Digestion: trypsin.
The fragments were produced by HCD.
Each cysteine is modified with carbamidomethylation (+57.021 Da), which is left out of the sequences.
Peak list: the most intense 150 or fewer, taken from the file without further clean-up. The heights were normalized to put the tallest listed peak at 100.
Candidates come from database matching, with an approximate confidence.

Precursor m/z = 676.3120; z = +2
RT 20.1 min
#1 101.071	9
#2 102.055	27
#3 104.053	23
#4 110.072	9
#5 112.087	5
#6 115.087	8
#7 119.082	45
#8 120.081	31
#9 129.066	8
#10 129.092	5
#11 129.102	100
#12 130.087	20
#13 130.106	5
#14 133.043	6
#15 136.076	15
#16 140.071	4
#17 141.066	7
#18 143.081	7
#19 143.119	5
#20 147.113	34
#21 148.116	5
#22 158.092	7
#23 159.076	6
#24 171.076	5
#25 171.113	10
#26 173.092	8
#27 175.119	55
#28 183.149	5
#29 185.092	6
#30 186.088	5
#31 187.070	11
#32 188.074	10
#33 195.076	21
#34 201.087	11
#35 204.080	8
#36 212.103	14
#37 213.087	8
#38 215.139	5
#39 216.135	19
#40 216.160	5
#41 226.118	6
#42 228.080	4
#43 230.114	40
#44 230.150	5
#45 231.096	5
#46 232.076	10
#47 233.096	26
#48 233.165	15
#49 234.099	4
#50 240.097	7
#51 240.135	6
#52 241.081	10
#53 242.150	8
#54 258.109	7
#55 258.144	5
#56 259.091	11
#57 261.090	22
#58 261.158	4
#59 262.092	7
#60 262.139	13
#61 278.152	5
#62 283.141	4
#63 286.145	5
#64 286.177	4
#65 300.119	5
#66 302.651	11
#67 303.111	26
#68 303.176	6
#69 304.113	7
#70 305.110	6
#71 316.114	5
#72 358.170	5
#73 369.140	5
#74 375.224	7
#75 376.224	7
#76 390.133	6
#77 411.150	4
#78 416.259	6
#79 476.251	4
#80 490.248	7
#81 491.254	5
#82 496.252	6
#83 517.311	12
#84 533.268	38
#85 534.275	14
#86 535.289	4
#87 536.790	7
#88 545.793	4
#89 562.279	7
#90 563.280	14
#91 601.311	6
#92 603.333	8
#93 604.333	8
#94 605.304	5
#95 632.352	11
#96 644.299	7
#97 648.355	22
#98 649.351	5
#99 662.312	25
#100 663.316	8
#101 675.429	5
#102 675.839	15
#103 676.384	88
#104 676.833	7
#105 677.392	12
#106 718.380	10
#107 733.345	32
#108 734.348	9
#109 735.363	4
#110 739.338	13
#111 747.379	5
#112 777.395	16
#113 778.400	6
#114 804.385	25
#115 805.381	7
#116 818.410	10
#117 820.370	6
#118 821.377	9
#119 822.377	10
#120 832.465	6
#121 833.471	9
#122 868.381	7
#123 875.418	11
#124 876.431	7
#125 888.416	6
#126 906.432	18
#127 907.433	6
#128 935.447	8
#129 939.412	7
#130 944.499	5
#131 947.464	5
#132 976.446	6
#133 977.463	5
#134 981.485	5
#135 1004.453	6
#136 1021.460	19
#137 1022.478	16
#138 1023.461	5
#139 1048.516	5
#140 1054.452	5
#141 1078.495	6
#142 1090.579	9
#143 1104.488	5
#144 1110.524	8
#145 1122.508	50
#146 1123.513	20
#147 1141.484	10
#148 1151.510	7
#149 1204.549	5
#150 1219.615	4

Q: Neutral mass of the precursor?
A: 1350.609 Da, i.e. (m/z − 1.00728) × 2.

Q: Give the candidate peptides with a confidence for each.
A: TQTDEEMTLQR
How sure: 99%

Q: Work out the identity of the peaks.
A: y1 (175.12); y9 (1122.51); b2 (230.11); immonium E (102.06); immonium M (104.05); y5 (648.36); y9+i (1123.51); y8 (1021.46); y7 (906.43); y6 (777.40); b2-H2O (212.10); y4 (517.31); immonium Q (101.07); b2-NH3 (213.09); y1-NH3 (158.09); y3 (416.26); y2 (303.18); int EEM (390.13); y8-NH3 (1004.45); y6+i (778.40); y7+i (907.43); y7-H2O (888.42); y2-NH3 (286.15); immonium R-NH3 (112.09); y9-H2O (1104.49)

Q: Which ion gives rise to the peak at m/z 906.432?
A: That's y7 at m/z 906.432, in other words the last 7 residues (EEMTLQR), charge 1+.